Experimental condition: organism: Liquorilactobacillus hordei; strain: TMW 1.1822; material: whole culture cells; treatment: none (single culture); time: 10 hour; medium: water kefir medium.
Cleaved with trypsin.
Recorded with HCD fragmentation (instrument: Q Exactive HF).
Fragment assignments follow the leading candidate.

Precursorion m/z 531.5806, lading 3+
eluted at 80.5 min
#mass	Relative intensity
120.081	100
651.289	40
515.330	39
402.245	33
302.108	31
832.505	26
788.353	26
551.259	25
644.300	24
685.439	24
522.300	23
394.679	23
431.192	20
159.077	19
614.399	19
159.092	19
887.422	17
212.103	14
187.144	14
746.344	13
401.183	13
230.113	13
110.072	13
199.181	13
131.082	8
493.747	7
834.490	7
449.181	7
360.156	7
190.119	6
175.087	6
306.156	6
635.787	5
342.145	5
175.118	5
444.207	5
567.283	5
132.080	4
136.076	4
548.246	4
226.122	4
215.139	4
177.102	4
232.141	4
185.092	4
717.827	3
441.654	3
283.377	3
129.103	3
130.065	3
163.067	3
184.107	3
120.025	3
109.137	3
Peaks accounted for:
y1	175.118
y2	306.156
y6	651.289
y7	788.353
y7++	394.679
y8	887.422
y8++	444.207
y9++	493.747
y10++	551.259
y12++	717.827
y13++	746.344
b2	159.077
b12++	644.300
b12-NH3++	635.787
a2	131.082
internal-WDV	401.183
internal-FWD	449.181
immonium H	110.072
immonium F	120.081
immonium W	159.092
Interpretation: TGFWDVVHGSNSMR 0.99
PTMs: none
Formula: C69H101N21O21S
Theoretical neutral mass: 1591.7202 Da
Precursor mass error: -0.1 ppm
Explained intensity: 51%
Backbone bonds with an ion: 9 of 13
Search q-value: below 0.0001
Observed mass: 1591.720 Da
Order taken from the database: F3-W4, G9-S12